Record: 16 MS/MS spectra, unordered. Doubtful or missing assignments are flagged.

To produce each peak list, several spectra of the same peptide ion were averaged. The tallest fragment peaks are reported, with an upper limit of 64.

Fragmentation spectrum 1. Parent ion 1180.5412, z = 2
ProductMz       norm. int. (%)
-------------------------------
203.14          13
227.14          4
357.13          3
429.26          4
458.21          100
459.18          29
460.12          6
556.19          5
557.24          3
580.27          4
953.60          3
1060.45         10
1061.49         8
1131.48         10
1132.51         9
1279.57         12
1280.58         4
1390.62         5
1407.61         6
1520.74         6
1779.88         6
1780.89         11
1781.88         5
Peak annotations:
458.21,y4
1060.45,y10
1131.48,y11
1407.61,y13
1520.74,y14
1780.89,y16
580.27,b5
953.60,b8
556.19,y5-NH3
1390.62,y13-NH3
203.14,a2
459.18,y4 isotope
1061.49,y10 isotope
1132.51,y11 isotope
1781.88,y16 isotope
Peptide call: MVEGYPYLQ[Deamidated]FASDDIGDPSVR - fairly high

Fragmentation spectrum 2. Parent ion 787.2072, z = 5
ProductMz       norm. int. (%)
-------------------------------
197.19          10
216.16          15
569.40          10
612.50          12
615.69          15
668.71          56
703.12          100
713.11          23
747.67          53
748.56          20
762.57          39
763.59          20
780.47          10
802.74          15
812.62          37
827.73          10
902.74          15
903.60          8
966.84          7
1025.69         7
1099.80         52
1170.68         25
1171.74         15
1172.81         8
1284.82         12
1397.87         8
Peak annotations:
1170.68,y10
827.73,y14²⁺
762.57,b6
668.71,b11²⁺
747.67,b13²⁺
703.12,b12-H2O²⁺
902.74,b16-H2O²⁺
966.84,b17-H2O²⁺
1099.80,y9 or y19²⁺
763.59,b6 isotope
1171.74,y10 isotope
Peptide call: RELLLHQESDNSAQLSQIDTEQLLAHLVETEMIK - low

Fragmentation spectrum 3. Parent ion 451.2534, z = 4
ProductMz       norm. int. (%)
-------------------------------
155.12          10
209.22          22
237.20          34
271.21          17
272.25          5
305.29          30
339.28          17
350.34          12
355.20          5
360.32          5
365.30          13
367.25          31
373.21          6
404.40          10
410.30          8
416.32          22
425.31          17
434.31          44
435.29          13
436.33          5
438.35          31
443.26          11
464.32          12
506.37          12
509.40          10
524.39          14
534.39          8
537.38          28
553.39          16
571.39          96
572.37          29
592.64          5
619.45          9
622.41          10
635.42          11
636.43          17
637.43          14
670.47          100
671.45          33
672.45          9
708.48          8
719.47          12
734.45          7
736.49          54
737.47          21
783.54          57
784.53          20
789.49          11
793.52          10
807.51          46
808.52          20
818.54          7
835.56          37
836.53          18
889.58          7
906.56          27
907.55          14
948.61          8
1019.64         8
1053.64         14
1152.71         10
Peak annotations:
305.29,y3
434.31,y4
571.39,y5
670.47,y6
783.54,y7
1053.64,y10
1152.71,y11
1019.64,b11
416.32,y4-H2O
553.39,y5-H2O
622.41,a7
435.29,y4 isotope
572.37,y5 isotope
671.45,y6 isotope
784.53,y7 isotope
Peptide call: LATGAHVVGNVLVHESAK - fairly high

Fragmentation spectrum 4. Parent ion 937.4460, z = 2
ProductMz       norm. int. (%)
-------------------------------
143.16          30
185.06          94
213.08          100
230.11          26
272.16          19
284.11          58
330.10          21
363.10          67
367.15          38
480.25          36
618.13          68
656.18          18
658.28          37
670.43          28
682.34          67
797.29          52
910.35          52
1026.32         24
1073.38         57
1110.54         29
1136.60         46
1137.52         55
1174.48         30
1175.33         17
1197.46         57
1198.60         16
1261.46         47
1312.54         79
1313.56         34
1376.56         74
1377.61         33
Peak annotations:
363.10,y3
797.29,y7
910.35,y8
1073.38,y9
1174.48,y10
1261.46,y11
1376.56,y12
213.08,b2
284.11,b3
367.15,b4-H2O
480.25,b5-H2O
185.06,a2
682.34,b7-H2O or y6
1175.33,y10 isotope
1377.61,y12 isotope
Peptide call: LVATLDSTYLDM[Oxidation]GDSTR - high

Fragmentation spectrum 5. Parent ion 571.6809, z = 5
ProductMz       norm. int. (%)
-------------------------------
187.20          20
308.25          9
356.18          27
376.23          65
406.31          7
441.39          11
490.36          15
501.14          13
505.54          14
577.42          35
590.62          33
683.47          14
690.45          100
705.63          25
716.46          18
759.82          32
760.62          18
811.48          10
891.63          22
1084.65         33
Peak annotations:
577.42,y5
690.45,y6
1084.65,y10
376.23,b3
716.46,b6
Peptide call: NNFPDQETEEDQPIIGHSIIHGVHK - low

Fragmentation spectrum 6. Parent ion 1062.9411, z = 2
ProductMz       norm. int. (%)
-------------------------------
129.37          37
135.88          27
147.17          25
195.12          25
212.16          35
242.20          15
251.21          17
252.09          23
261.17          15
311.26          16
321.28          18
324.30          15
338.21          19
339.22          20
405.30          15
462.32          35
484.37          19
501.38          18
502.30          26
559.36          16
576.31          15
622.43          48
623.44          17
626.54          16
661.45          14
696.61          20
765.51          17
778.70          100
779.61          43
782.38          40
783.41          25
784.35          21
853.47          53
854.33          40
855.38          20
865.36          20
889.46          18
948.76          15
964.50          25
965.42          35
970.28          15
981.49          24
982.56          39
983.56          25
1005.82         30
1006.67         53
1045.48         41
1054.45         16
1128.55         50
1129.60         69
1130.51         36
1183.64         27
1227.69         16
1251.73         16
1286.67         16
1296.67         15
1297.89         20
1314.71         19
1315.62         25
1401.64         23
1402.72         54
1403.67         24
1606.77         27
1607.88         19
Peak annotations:
147.17,y1
261.17,y3
405.30,y5
462.32,y6
622.43,y7
782.38,y8
853.47,y9
982.56,y10
1129.60,y11
1315.62,y13
1402.72,y14
1606.77,y16
212.16,b2
576.31,b6
964.50,y10-H2O
965.42,y10-NH3
195.12,b2-NH3
251.21,b3-H2O
338.21,b4-H2O
339.22,b4-NH3
501.38,b5-H2O
502.30,b5-NH3
559.36,b6-NH3
623.44,y7 isotope
783.41,y8 isotope
983.56,y10 isotope
1130.51,y11 isotope
1403.67,y14 isotope
1607.88,y16 isotope
Peptide call: NPGSYGFSSVFQ[Deamidated]AC[Carbamidomethyl]C[Carbamidomethyl]GSGGGK - high

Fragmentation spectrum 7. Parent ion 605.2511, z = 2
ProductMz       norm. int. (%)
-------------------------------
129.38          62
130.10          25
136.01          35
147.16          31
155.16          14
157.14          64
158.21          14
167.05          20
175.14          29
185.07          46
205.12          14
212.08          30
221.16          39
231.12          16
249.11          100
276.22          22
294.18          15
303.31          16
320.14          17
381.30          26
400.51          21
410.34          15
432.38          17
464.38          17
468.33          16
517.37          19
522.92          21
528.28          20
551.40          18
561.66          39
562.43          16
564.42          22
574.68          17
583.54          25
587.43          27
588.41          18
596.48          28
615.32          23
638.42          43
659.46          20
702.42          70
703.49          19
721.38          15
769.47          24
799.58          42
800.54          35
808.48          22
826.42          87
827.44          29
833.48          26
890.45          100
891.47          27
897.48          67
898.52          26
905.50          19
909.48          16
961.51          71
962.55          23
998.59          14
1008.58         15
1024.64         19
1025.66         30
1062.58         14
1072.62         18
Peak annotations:
147.16,y1
294.18,y2
381.30,y3
528.28,y4
615.32,y5
702.42,y6
833.48,y7
890.45,y8
961.51,y9
1062.58,y10
249.11,b2
320.14,b3
276.22,y2-H2O
231.12,b2-H2O
221.16,a2
596.48,p-H2O²⁺
703.49,y6 isotope
891.47,y8 isotope
962.55,y9 isotope
Peptide call: M[Oxidation]TAGMSSM[Oxidation]SFK - high

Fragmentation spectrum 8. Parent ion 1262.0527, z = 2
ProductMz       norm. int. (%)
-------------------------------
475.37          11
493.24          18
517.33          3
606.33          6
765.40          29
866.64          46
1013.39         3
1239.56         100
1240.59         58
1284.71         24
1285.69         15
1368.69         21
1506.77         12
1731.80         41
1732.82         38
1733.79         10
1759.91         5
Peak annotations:
765.40,y6
1239.56,y10
1368.69,y11
1731.80,y14
866.64,y14²⁺
606.33,b5
1284.71,b11
1240.59,y10 isotope
1285.69,b11 isotope
1732.82,y14 isotope
Peptide call: LYVTEADPEHEPYVDDTNMER - fairly high

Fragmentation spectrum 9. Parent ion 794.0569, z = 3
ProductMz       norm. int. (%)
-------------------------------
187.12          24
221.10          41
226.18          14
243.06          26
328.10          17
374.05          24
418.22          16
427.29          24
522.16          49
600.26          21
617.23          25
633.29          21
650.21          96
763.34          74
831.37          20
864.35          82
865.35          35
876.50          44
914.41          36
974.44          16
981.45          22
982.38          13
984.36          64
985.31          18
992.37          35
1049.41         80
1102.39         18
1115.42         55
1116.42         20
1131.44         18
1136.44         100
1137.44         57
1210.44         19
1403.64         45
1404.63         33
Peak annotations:
522.16,y4
650.21,y5
763.34,y6
864.35,y7
992.37,y8
1049.41,y9
1136.44,y10
1403.64,y13
418.22,b4
617.23,b6
1131.44,b12
633.29,y5-NH3
974.44,y8-H2O
600.26,b6-NH3
865.35,y7 isotope
1137.44,y10 isotope
1404.63,y13 isotope
Peptide call: NFVGQAATTSPGLSGQTIQESMR - high

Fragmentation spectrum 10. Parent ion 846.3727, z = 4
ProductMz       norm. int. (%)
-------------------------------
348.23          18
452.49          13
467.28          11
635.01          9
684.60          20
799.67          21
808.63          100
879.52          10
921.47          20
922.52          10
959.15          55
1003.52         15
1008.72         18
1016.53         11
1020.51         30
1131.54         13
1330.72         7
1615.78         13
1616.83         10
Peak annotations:
879.52,y8
1016.53,y9
1131.54,y10
1330.72,y12
1615.78,y15
808.63,y15²⁺
959.15,y18²⁺
1008.72,y19²⁺
467.28,b4
921.47,b9
1020.51,b10
684.60,b13²⁺
452.49,b9-H2O²⁺
1003.52,b10-NH3
922.52,b9 isotope
1616.83,y15 isotope
Peptide call: QSHNPGDNAVFEAVTEAPSTAQDHTEDDTGNK - fairly high

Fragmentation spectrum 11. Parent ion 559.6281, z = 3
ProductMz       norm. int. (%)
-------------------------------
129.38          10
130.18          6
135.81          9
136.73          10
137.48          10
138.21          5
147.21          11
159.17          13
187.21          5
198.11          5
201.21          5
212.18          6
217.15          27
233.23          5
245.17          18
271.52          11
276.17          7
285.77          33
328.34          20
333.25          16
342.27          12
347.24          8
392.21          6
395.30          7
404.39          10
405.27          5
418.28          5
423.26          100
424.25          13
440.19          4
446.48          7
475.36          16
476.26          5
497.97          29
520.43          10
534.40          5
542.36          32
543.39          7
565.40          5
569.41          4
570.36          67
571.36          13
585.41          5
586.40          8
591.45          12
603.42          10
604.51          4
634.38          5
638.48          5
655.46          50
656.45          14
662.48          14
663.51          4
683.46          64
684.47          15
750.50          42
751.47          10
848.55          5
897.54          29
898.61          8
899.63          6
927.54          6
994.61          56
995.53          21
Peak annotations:
147.21,y1
333.25,y2
404.39,y3
475.36,y4
603.42,y5
750.50,y6
897.54,y7
994.61,y8
497.97,y8²⁺
423.26,b3
212.18,b3²⁺
570.36,b4
285.77,b4²⁺
683.46,b5
342.27,b5²⁺
927.54,b7
585.41,y5-H2O
586.40,y5-NH3
395.30,a3
542.36,a4
655.46,a5
159.17,imm(W)
424.25,b3 isotope
476.26,y4 isotope
571.36,b4 isotope
604.51,y5 isotope
684.47,b5 isotope
751.47,y6 isotope
898.61,y7 isotope
995.53,y8 isotope
Peptide call: REHFLPFFQAAWK - high

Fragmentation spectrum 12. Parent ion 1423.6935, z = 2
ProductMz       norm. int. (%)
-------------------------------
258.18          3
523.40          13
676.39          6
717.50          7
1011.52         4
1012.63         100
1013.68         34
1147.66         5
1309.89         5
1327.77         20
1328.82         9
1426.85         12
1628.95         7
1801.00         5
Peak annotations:
717.50,y6
1012.63,y9
1327.77,y12
1426.85,y13
1628.95,y15
1801.00,y17
1147.66,b10
258.18,y2-H2O
1309.89,y12-H2O
1013.68,y9 isotope
1328.82,y12 isotope
Peptide call: NM[Oxidation]ATEEILQTAMAVEDAPPTNLITEK - medium; alternatively NMATEEILQTAM[Oxidation]AVEDAPPTNLITEK - very low

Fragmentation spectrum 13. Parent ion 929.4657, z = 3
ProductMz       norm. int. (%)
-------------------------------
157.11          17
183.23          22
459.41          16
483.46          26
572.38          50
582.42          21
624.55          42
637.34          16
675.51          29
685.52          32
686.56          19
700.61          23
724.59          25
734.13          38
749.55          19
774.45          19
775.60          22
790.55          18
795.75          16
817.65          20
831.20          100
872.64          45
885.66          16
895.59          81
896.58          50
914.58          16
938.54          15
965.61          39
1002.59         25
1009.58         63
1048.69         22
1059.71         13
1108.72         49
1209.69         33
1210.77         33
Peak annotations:
572.38,y4
685.52,y5
895.59,y7
1009.58,y8
1108.72,y9
1209.69,y10
1048.69,y18²⁺
965.61,b8
483.46,b8²⁺
675.51,b12²⁺
795.75,y14-H2O²⁺
686.56,y5 isotope
896.58,y7 isotope
Peptide call: MAVFNQHHVDGLDLTVNPLLYMMK - fairly high

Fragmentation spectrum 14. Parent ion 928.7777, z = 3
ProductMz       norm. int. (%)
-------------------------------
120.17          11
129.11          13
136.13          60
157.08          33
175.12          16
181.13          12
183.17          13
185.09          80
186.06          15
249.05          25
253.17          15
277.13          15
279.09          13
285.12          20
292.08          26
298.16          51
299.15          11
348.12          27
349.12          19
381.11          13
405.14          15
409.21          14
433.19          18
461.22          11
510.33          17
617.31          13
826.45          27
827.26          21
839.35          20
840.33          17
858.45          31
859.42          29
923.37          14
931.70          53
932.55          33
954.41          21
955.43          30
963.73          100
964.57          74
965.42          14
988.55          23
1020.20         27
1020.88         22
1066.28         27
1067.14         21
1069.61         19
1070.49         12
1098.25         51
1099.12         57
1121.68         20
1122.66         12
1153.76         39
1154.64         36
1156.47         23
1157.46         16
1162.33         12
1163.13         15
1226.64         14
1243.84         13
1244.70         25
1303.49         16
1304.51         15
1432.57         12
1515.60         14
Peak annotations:
175.12,y1
409.21,y3
510.33,y4
839.35,y7
954.41,y8
1156.47,y10
1303.49,y11
1432.57,y12
963.73,y16²⁺
1020.88,y17²⁺
1098.25,y19²⁺
185.09,b2
298.16,b3
461.22,b4
955.43,b9
433.19,a4
157.08,a2 or y1-H2O
858.45,b8 or b15²⁺
120.17,imm(F)
136.13,imm(Y)
1157.46,y10 isotope
1304.51,y11 isotope
Peptide call: LALYQGVIPIHM[Oxidation]Q[Deamidated]FSDDAEETFSR - medium; alternatively LALYQ[Deamidated]GVIPIHM[Oxidation]QFSDDAEETFSR - very low

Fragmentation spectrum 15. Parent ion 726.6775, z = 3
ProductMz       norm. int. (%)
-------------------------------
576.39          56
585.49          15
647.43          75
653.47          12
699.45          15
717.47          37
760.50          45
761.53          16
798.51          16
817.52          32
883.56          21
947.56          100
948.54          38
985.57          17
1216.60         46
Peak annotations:
576.39,y5
647.43,y6
760.50,y7
817.52,y16²⁺
717.47,b6
947.56,b8
1216.60,b11
883.56,b16²⁺
699.45,b6-H2O
798.51,b7-H2O
761.53,y7 isotope
948.54,b8 isotope
Peptide call: LM[Oxidation]FHTAVMPDGMALAYAVSH - medium; alternatively LMFHTAVM[Oxidation]PDGMALAYAVSH - very low

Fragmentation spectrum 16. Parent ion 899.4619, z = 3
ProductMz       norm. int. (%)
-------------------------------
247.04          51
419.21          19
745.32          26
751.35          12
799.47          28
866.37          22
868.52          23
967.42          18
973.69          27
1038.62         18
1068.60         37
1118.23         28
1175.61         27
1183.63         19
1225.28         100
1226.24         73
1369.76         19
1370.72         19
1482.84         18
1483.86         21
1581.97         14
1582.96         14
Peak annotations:
419.21,y4
799.47,y8
1068.60,y10
1183.63,y11
1369.76,y12
1482.84,y13
1581.97,y14
1038.62,y18²⁺
745.32,y20³⁺
1175.61,y21²⁺
1225.28,y22²⁺
247.04,b2
1370.72,y12 isotope
1582.96,y14 isotope
Peptide call: M[Oxidation]VTDGTEN[Deamidated]HLVLWDLRPLGLTGNK - fairly high

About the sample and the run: The sample material stems from Zea mays. The data were collected using HCD fragmentation. The fragment scans are low resolution (about ±0.5 m/z).